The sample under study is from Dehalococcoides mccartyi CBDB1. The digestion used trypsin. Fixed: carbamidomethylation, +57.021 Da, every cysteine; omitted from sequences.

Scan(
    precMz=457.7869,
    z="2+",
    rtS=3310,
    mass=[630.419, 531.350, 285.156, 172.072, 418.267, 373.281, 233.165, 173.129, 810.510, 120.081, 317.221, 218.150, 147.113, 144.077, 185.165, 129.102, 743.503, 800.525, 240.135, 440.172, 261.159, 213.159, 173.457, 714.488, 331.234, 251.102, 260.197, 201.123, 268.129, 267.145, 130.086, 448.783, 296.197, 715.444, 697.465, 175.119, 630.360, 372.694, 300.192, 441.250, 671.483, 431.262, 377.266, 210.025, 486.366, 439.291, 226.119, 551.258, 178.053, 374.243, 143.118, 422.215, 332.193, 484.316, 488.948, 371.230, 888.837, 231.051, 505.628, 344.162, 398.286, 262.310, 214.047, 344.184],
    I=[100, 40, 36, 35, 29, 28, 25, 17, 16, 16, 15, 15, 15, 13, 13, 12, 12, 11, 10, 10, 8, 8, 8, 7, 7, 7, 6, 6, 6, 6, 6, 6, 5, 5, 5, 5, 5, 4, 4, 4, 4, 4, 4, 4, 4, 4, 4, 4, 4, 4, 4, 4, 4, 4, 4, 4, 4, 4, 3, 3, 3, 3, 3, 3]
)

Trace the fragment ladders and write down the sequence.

The precursor, m/z 457.7869 with charge state 2+, has neutral mass 913.559 Da.

We read the y series from the C-terminus, starting from water plus a proton (19.018):
y1 147.113: +128.095 = K
y2 218.150: +71.037 = A
y3 331.234: +113.084 = L/I
y4 418.267: +87.033 = S
y5 531.350: +113.083 = L/I
y6 630.419: +99.069 = V
y7 743.503: +113.084 = L/I
y8 800.525: +57.022 = G
Last y ion to MH+: 114.04 = N

b ladder from the N-terminus, baseline proton = 1.007:
b2 172.072: +171.065 = possibly G + N
b3 285.156: +113.084 = L/I

Peptide: NGIVLSLAK | calculated mass: 913.560 Da. Telling L from I takes more than these masses.

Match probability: 99%
Fragment ions: {"129.102": "y1-H2O", "130.086": "y1-NH3", "144.077": "a2", "147.113": "y1", "172.072": "b2", "185.165": "int(IV-CO)", "201.123": "y2-NH3", "213.159": "int(IV)", "218.150": "y2", "267.145": "b3-H2O", "268.129": "b3-NH3", "285.156": "b3", "300.192": "int(VLS)", "331.234": "y3", "418.267": "y4", "448.783": "p-H2O(2+)", "531.350": "y5", "630.419": "y6", "743.503": "y7", "800.525": "y8"}